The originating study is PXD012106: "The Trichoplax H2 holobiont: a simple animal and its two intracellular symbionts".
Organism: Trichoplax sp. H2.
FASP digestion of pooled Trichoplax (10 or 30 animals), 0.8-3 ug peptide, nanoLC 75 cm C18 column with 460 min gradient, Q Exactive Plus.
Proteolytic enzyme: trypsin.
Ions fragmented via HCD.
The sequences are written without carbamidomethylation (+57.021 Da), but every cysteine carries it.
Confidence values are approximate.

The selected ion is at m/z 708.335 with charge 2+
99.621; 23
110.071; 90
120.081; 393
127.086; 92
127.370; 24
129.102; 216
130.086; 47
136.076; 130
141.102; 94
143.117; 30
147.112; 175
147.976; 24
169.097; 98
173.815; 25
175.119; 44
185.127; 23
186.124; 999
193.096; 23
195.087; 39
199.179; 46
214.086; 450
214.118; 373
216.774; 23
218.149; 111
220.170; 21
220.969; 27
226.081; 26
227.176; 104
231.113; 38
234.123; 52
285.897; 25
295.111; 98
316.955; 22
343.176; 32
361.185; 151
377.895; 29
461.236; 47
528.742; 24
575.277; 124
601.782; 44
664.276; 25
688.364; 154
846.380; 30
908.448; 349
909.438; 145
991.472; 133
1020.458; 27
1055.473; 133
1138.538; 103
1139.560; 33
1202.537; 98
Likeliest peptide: NVFM[Oxidation]GYLNNEAK
Est. probability: 99%
Other contenders: none
Mods: oxidation on M4; Theoretical neutral mass: 1414.6551 Da; Share of listed intensity explained: 65%; Cleavages seen: 8 of 11; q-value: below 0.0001; Protein: long-chain-fatty-acid--CoA ligase (TRIADDRAFT_49993, B3RRR3); Precursor neutral mass: 1414.655 Da; Order taken from the database: N1-V2, G5-Y6, N9-E10
Peaks accounted for: y1 = 147.112, y2 = 218.149, y4 = 461.236, y5 = 575.277, y6 = 688.364, y8 = 908.448, y9 = 1055.473, y10 = 1202.537, y10++ = 601.782, b2 = 214.118, b3 = 361.185, y1-H2O = 129.102, y1-NH3 = 130.086, b3-H2O = 343.176, a2 = 186.124, int. FM[Oxidation] = 295.111, F immonium = 120.081, Y immonium = 136.076